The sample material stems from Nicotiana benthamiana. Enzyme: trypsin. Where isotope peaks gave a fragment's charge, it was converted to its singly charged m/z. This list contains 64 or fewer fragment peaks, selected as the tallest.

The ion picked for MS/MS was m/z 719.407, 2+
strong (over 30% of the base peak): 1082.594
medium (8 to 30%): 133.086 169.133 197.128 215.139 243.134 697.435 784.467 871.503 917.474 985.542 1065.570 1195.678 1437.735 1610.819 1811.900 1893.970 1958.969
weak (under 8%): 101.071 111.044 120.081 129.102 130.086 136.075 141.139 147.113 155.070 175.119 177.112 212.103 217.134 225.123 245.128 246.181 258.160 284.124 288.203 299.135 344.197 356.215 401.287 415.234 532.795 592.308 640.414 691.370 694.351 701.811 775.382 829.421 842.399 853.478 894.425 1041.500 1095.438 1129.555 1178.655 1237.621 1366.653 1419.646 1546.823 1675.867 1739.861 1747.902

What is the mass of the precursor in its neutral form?
Result 1436.799 Da; calc: (m/z − 1.00728) × 2.

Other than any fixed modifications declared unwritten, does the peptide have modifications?
No.

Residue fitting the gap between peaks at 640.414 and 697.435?
The step is 57.021; glycine (G) has residue mass 57.021 and matches it.

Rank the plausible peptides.
ELLPNSSGPAAILR
Est. probability: 0.99

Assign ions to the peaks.
mz,ion
175.12,y1
288.20,y2
401.29,y3
640.41,y6
697.44,y7
784.47,y8
871.50,y9
985.54,y10
1082.59,y11
1195.68,y12
243.13,b2
356.22,b3
1065.57,y11-NH3
532.80,y11-H2O^2
1178.66,y12-NH3
225.12,b2-H2O
215.14,a2
212.10,internal PN
299.14,internal PNS

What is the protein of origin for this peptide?
DNA polymerase (LOC104214586, A0A1U7V2W6, Nicotiana sylvestris), residues 104 to 117; it is shared, with other genes numbering 3.

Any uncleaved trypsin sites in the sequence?
Count: 0.

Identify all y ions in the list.
y1, y2, y3, y6, y7, y8, y9, y10, y11 and y12.